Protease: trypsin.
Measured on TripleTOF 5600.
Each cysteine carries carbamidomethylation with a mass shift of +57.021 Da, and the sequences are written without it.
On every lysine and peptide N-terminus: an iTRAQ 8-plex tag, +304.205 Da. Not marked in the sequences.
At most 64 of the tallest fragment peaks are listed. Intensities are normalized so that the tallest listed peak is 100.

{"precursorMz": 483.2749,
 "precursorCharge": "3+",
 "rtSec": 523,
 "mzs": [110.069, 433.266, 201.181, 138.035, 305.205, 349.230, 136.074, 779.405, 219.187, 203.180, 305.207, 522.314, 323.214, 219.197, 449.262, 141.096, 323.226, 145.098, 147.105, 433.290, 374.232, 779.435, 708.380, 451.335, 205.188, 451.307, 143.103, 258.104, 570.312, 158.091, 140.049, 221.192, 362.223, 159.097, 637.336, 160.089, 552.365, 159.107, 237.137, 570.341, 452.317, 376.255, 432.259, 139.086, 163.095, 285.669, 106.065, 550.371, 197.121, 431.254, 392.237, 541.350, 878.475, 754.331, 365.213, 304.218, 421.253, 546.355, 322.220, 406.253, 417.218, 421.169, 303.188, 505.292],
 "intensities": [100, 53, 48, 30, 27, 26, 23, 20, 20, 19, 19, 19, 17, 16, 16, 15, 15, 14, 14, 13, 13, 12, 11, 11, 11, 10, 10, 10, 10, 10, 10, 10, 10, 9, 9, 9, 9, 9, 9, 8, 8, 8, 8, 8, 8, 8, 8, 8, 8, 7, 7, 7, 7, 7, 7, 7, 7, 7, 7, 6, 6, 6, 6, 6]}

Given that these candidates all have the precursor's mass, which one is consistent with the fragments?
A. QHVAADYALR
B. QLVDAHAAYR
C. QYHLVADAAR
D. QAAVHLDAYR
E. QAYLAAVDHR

(A)

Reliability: almost certain
Peak identities:
| m/z | ion |
|---|---|
| 110.07 | immonium H |
| 136.07 | immonium Y |
| 158.09 | y1-17 |
| 285.67 | b2^2+ |
| 433.27 | b1 |
| 570.34 | b2 |
| 637.34 | y5 |
| 708.38 | y6 |
| 779.41 | y7 |
| 878.48 | y8 |